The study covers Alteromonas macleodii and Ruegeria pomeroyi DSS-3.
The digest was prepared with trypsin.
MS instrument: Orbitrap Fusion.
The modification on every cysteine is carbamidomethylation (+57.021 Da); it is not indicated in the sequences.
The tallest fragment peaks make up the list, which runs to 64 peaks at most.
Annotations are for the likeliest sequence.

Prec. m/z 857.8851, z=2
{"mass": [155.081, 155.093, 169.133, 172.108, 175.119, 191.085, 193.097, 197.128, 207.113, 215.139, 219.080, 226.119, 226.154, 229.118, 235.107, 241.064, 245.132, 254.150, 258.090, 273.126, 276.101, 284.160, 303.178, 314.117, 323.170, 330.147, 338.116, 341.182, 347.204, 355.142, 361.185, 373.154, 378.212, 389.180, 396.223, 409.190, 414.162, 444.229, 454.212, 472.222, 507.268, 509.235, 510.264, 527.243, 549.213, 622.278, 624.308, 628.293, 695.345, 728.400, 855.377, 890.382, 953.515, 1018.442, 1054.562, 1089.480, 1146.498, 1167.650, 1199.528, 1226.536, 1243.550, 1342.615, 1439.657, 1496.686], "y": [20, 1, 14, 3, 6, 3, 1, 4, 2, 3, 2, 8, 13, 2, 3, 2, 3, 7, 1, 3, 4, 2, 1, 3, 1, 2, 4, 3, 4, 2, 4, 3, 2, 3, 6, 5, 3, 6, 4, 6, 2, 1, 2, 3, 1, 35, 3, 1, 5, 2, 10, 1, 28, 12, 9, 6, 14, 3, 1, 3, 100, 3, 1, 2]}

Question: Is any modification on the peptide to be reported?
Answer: Modifications to report: none.

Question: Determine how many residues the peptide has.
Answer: A total of 16 residues.

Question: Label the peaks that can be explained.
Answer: 175.12 [y1]; 347.20 [y3]; 510.26 [y4]; 624.31 [y5]; 695.35 [y6]; 855.38 [y7]; 1018.44 [y8]; 1089.48 [y9]; 1146.50 [y10]; 1243.55 [y11]; 622.28 [y11++]; 1342.62 [y12]; 1439.66 [y13]; 1496.69 [y14]; 219.08 [b2]; 276.10 [b3]; 373.15 [b4]; 472.22 [b5]; 1226.54 [y11-NH3]; 258.09 [b3-H2O]; 355.14 [b4-H2O]; 454.21 [b5-H2O]; 191.09 [a2]; 444.23 [a5]; 155.08 [int GP]; 169.13 [int PV-CO]; 197.13 [int PV]; 207.11 [int AY-CO]; 226.12 [int PGA]; 235.11 [int AY]; 254.15 [int GPV]; 389.18 [int PGAY]; 549.21 [int PGAYC]

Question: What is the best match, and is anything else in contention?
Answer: SMGPVPGAYCANYTAR - 99%